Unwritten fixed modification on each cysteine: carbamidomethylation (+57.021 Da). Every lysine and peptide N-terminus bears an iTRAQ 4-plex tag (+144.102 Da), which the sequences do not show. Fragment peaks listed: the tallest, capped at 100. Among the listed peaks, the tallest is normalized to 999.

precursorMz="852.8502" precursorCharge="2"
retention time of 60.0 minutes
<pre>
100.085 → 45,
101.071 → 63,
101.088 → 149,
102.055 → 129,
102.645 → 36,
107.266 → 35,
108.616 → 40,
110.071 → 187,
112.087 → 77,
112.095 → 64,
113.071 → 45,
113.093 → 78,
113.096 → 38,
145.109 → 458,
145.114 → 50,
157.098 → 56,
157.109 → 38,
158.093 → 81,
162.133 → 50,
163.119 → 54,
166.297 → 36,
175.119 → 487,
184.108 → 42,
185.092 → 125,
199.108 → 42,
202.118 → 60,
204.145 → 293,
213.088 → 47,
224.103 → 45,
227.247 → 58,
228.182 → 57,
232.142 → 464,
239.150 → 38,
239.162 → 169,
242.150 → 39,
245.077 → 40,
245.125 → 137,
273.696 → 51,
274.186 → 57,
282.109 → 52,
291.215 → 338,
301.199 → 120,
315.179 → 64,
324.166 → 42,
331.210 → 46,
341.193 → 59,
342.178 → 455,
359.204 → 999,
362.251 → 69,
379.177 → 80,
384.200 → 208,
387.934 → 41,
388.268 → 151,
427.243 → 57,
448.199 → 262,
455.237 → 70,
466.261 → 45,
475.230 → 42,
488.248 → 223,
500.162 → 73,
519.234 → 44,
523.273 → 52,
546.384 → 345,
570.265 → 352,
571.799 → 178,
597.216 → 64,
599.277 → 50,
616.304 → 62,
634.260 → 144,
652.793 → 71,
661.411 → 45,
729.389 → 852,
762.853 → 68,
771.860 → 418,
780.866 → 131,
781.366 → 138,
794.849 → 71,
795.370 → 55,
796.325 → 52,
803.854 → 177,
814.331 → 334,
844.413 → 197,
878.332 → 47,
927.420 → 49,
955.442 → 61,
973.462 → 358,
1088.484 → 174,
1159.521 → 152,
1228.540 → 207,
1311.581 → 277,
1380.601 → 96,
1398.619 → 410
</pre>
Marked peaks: 175.12 y1+, 359.20 y3+, 488.25 y4+, 616.30 y5+, 729.39 y6+, 844.41 y7+, 973.46 y8+, 1088.48 y9+, 1159.52 y10+, 232.14 b1+, 379.18 b2+, 157.11 y1-H2O+, 158.09 y1-NH3+, 245.13 y2-NH3+, 341.19 y3-H2O+, 342.18 y3-NH3+, 599.28 y5-NH3+, 955.44 y8-H2O+, 1228.54 y11-H3PO4+, 315.18 b2-CH4SO+, 448.20 b3-H3PO4+, 519.23 b4-H3PO4+, 634.26 b5-H3PO4+, 878.33 b7-H3PO4+, 204.15 a1+, 803.85 parent-H3PO4++, 157.10 int(PS-CO), 185.09 int(PS), 242.15 int(LQ), 245.08 int(DE), 101.07 immonium Q, 102.06 immonium E, 112.09 immonium R-NH3, 145.11 cleaved tag
Candidates, best first:
- SM[Oxidation]S[Phospho]ADEDLQEPSR | 99%
Error: +1.6 ppm
Explained intensity: 54%
Bond coverage: 11 of 12
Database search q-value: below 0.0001
From protein: Negative elongation factor E (Nelfe, P19426)
Residues: 113-125
Order not shown by the fragments: P11-S12

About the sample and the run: The sample analysed here came from Mus musculus. The protease used was trypsin. Data were collected on Q Exactive.